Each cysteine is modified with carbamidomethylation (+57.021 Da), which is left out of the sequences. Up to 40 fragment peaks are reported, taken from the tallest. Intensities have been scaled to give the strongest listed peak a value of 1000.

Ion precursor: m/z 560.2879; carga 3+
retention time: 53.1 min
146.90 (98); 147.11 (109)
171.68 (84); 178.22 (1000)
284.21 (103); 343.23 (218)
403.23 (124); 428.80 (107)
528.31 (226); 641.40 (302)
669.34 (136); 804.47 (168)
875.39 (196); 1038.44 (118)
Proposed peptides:
1. MK(+114.04)ETAEAYLGQPVK, 0.90
Molecular formula: C73H119N19O24S; Theoretical neutral mass: 1677.8396 Da; Precursor error: +1.3 ppm; Bond coverage: 5 of 13
Fragment assignments: y1 147.11; y3 343.23; y5 528.31; y6 641.40; y7 804.47; b7 875.39; b8 1038.44

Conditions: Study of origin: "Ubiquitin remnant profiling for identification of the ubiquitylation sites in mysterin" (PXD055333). The sample was sourced from Homo sapiens. Conditions of this sample: strain: HEK293T; material: cells; genotype: mysterin ATPase mutant (K2426A/K2775A) overexpression; extract: K-ε-GG ubiquitin remnant peptide enrichment. The proteins were cleaved with trypsin. Mass spectrometer Orbitrap Fusion Lumos, fragmentation HCD.